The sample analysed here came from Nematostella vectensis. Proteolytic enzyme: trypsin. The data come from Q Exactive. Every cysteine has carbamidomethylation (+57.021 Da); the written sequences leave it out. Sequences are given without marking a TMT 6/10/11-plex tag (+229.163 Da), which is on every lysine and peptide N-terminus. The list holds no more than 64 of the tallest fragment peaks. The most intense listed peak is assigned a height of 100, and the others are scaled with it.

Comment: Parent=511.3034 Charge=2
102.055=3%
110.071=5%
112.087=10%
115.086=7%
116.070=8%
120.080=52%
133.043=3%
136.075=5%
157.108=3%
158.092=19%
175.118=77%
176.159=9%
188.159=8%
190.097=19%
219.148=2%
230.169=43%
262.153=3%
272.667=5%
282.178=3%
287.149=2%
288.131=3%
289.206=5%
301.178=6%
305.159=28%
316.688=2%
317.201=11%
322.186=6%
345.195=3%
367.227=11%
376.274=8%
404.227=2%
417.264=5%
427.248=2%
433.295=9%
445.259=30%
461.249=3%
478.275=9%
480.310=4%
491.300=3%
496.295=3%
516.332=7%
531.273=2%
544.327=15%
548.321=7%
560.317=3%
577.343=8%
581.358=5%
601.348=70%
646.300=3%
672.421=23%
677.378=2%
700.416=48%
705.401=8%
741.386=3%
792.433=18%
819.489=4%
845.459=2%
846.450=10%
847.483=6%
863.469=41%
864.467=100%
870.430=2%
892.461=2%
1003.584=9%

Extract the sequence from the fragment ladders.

Precursor at m/z 511.3034 and 2+, hence neutral mass 1020.592 Da.

y ladder from the C-terminus, baseline water + proton = 19.018:
y1 175.118: +156.100 = R
y2 322.186: +147.068 = F
y? 478.275: +156.089 = maybe R, or G + V; order not shown
y? 577.343: +99.068 = V
y? 705.401: +128.058 = Q
The last y ion falls 316.20 short of MH+, which corresponds to S with the terminal +229.16

b series from the N-terminal end, starting value H+ (1.007):
b1 317.201: +316.194 = S with the terminal +229.16
b2 445.259: +128.058 = Q
b3 544.327: +99.068 = V
b4 601.348: +57.021 = G
b5 700.416: +99.068 = V
b6 847.483: +147.067 = F
End of the b ladder to MH+ - H2O: 156.11 = R

SQVGVFR matches; calculated mass 1020.592 Da.

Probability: 0.99
Fragment assignments: y1 at 175.12 | y2 at 322.19 | y4 at 478.28 | y5 at 577.34 | y6 at 705.40 | b1 at 317.20 | b2 at 445.26 | b3 at 544.33 | b4 at 601.35 | b5 at 700.42 | b6 at 847.48 | y1-H2O at 157.11 | y1-NH3 at 158.09 | y2-NH3 at 305.16 | y3-NH3 at 404.23 | y4-NH3 at 461.25 | y5-NH3 at 560.32 | b2-H2O at 427.25 | a1 at 289.21 | a2 at 417.26 | a3 at 516.33 | a5 at 672.42 | a6 at 819.49 | imm R-NH3 at 112.09 | imm F at 120.08 | intact tag at 230.17